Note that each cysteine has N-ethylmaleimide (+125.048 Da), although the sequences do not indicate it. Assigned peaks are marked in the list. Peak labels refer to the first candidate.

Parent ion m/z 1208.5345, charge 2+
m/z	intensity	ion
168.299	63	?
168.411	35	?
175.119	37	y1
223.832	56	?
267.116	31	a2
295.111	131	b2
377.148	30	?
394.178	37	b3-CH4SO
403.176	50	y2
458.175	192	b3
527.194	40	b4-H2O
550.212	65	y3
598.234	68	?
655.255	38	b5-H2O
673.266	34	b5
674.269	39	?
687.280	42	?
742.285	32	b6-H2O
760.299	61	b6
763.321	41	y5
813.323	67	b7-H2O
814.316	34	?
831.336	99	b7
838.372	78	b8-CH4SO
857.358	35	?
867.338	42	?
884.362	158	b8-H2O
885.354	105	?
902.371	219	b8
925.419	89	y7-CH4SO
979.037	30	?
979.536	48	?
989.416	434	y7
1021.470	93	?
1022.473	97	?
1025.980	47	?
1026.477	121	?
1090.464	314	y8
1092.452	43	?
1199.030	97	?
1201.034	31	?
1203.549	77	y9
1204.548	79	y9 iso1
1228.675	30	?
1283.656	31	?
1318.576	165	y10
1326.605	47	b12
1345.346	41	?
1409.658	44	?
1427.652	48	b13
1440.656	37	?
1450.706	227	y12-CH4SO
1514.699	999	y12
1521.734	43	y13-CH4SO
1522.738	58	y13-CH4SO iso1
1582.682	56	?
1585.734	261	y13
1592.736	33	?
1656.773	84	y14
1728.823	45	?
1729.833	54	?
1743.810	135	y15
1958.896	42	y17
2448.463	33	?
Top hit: M(ox)FYSQSAAPVDITPENVM(ox)CR - 99%
Modifications: oxidation on M1 and oxidation on M18; Calculated mass: 2415.0545 Da; Intensity explained: 74%; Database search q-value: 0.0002; Neutral mass: 2415.054 Da

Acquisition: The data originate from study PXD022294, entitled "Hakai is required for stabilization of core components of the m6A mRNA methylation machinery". The analysed material came from Drosophila melanogaster. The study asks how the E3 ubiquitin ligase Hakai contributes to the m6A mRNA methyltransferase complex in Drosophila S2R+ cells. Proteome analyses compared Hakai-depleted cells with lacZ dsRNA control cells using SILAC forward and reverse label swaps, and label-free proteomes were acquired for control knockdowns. Experimental condition: strain: S2R+; material: cells; silac mix: Hakai knockdown (heavy) vs lacZ control knockdown (light), forward. Protease: trypsin. Fragmentation was carried out by HCD, with Q Exactive Plus as the instrument.